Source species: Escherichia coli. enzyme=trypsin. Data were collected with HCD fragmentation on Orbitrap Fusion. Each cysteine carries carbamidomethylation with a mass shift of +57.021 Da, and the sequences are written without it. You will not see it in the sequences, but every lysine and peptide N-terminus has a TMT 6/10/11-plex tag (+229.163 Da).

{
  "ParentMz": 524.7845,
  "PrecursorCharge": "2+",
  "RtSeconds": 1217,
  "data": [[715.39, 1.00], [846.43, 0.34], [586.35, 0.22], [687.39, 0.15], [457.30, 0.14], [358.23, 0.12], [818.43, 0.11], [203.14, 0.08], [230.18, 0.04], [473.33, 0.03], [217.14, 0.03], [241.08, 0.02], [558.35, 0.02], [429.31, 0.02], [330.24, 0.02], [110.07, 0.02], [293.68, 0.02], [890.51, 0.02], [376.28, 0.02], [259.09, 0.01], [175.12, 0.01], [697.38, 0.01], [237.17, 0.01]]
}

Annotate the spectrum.
y2 at 203.14 | b1 at 358.23 | b2 at 457.30 | b3 at 586.35 | b4 at 715.39 | b5 at 846.43 | b4-18 at 697.38 | a1 at 330.24 | a2 at 429.31 | a3 at 558.35 | a4 at 687.39 | a5 at 818.43 | internal EE-18 at 241.08 | internal EE at 259.09

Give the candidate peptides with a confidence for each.
QVEEMLA (probable, 95%)